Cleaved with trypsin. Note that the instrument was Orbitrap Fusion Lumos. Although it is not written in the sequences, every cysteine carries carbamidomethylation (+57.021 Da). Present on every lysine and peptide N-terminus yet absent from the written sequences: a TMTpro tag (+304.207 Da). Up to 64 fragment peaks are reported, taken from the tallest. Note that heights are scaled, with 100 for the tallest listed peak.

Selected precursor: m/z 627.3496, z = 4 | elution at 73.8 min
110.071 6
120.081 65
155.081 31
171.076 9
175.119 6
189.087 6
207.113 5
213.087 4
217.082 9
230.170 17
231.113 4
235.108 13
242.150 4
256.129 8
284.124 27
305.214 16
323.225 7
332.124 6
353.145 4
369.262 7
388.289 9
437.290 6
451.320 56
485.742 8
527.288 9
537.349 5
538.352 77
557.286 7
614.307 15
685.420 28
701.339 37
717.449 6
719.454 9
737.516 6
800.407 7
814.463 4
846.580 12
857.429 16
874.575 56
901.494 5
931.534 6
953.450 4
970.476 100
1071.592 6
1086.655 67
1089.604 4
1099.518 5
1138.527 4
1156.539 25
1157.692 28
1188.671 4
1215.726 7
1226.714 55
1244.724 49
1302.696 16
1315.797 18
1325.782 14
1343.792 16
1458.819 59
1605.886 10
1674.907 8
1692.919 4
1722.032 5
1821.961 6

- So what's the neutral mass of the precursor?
  With 1.00728 as the proton mass, (m/z − 1.00728) × 4 = 2505.369 Da.

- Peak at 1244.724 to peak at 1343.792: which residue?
  The residue matching the gap of 99.068 is valine (V), residue mass 99.068.

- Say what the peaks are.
  451.320 [y1 +K] | 538.352 [y2 +S] | 685.420 [y3 +F] | 814.463 [y4 +E] | 901.494 [y5 +S] | 737.516 [b1 +K] | 369.262 [b1++] | 874.575 [b2 +H] | 1086.655 [b4 +PD] | 1157.692 [b5 +A] | 1244.724 [b6 +S] | 1343.792 [b7 +V] | 1458.819 [b8 +N(deam)] | 1605.886 [b9 +F] | 1692.919 [b10 +S] | 1821.961 [b11 +E] | 1226.714 [b6-H2O] | 1325.782 [b7-H2O] | 1674.907 [b10-H2O] | 846.580 [a2] | 1315.797 [a7] | 189.087 [internal-SE-CO] | 207.113 [internal-FS-CO] | 213.087 [internal-PD] | 217.082 [internal-SE] | 235.108 [internal-FS] | 284.124 [internal-PDA] | 110.071 [imm(H)] | 120.081 [imm(F)] | 305.214 [whole tag]

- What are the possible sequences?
  KHPDASVN(deam)FSEFSK
Conf.: high, 98%
Close rivals: none found

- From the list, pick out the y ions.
  y1, y2, y3, y4 and y5.